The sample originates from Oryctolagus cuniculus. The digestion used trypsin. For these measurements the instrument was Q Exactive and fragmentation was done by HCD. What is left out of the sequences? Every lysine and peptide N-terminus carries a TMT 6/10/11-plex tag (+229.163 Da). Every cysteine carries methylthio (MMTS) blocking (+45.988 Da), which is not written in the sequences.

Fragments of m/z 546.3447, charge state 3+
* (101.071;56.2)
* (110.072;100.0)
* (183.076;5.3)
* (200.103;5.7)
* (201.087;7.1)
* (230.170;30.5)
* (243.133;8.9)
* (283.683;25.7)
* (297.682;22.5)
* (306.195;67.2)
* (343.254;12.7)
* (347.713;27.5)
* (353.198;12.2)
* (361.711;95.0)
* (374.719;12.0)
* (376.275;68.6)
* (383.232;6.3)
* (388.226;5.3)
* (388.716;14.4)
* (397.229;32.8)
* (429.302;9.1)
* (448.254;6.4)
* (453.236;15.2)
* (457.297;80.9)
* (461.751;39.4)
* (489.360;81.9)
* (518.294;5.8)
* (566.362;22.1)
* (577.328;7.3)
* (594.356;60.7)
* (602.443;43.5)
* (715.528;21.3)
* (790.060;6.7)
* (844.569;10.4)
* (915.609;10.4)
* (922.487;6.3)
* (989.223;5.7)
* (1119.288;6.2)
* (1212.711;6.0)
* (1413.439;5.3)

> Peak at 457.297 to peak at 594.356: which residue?
The spacing of 137.059 matches histidine (H), whose residue mass is 137.059.

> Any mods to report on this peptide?
Nope.

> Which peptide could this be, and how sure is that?
  LNHQAELLLK [99%]

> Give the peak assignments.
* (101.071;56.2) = imm Q
* (110.072;100.0) = imm H
* (183.076;5.3) = internal AE-18
* (200.103;5.7) = internal QA
* (201.087;7.1) = internal AE
* (230.170;30.5) = tag ion
* (243.133;8.9) = internal EL
* (283.683;25.7) = none
* (297.682;22.5) = b3^2
* (306.195;67.2) = none
* (343.254;12.7) = b1
* (347.713;27.5) = none
* (353.198;12.2) = b4-17^2
* (361.711;95.0) = b4^2
* (374.719;12.0) = none
* (376.275;68.6) = y1
* (383.232;6.3) = none
* (388.226;5.3) = b5-18^2
* (388.716;14.4) = b5-17^2
* (397.229;32.8) = b5^2
* (429.302;9.1) = a2
* (448.254;6.4) = none
* (453.236;15.2) = b6-17^2
* (457.297;80.9) = b2
* (461.751;39.4) = b6^2
* (489.360;81.9) = y2
* (518.294;5.8) = b7^2
* (566.362;22.1) = a3
* (577.328;7.3) = b3-17
* (594.356;60.7) = b3
* (602.443;43.5) = y3
* (715.528;21.3) = y4
* (790.060;6.7) = none
* (844.569;10.4) = y5
* (915.609;10.4) = y6
* (922.487;6.3) = b6
* (989.223;5.7) = none
* (1119.288;6.2) = none
* (1212.711;6.0) = none
* (1413.439;5.3) = none